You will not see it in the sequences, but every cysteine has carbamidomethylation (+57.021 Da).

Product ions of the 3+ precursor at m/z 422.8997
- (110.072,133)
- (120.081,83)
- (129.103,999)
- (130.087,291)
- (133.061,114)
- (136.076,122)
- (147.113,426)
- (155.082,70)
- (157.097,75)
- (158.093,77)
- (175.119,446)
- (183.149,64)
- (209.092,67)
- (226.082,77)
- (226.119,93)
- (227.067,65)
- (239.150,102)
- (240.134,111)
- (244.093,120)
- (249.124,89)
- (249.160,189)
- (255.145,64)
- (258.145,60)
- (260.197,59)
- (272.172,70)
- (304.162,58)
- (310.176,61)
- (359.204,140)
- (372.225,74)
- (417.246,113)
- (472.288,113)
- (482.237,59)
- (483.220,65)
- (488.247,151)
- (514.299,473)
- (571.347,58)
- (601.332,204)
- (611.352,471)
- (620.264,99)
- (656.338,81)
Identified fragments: 175.119 y1 +R; 304.162 y2 +E; 417.246 y3 +I; 514.299 y4 +P; 611.352 y5 +P; 157.097 b2 +GV; 656.338 b6; 158.093 y1-NH3; 129.103 a2; 244.093 int(QD)
Likeliest peptide: GVQKQDPPIER
Certainty: 99%
Close rivals: nothing close
Monoisotopic mass: 1265.6728 Da
Protein match: DnaJ homolog subfamily B member 13 (Dnajb13, Q80Y75)
Position in protein: 132-142
Organism: Mus musculus
Residues the ladder does not order: G1-V2, Q3-D6

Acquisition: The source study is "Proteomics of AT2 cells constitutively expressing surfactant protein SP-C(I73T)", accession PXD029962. Taxon: Mus musculus. AT2 cells isolated, proteins extracted by MPLEx, reduced, alkylated, trypsin digested, C18 desalted; nanoLC (70 cm C18) on Q Exactive HF-X, data-dependent HCD, label-free. Experimental condition: strain: C57BL/6J; material: isolated lung alveolar type 2 cells; genotype: wild type (WT/CreERT). enzyme=trypsin. Fragmented using HCD.